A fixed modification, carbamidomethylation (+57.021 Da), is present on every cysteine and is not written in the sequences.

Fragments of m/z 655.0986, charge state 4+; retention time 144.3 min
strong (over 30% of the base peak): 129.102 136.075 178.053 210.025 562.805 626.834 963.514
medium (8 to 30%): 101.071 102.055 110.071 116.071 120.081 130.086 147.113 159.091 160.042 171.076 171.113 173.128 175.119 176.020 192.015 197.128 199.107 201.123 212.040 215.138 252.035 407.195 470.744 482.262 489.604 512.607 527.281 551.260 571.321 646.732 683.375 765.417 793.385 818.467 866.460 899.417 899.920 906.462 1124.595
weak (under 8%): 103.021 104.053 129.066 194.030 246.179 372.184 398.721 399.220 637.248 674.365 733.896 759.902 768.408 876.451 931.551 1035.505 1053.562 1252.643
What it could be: {"AGKDIRPSDIAQITSTPTSSMLTVK": 0.99}
Modified residues: none
Calculated monoisotopic mass: 2616.3793 Da
Error: -5.3 ppm
Bond coverage: 13 of 24
From protein: Titin (Ttn, A2ASS6)
Taxon: Mus musculus
Neutral mass: 2616.365 Da
Residues the ladder does not order: A1-G2, K3-D4, I5-D9, S15-T16, S19-T23
Annotation: 147.11 y(1)+, 246.18 y(2)+, 765.42 y(7)+, 866.46 y(8)+, 963.51 y(9)+, 482.26 y(9)++, 129.07 b(2)+, 372.18 b(4)+, 470.74 b(9)++, 1053.56 b(10)+, 527.28 b(10)++, 1124.60 b(11)+, 562.81 b(11)++, 1252.64 b(12)+, 626.83 b(12)++, 683.38 b(13)++, 733.90 b(14)++, 489.60 b(14)+++, 876.45 b(17)++, 129.10 y(1)-H2O+, 130.09 y(1)-NH3+, 120.08 b(3)-H2O++, 674.37 b(13)-H2O++, 768.41 b(15)-H2O++, 101.07 a(2)+, 104.05 Imm-M

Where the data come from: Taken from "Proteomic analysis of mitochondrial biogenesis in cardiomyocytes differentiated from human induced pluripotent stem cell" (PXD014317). The study covers Homo sapiens and Mus musculus. The proteins had been digested by trypsin. Run on Q Exactive.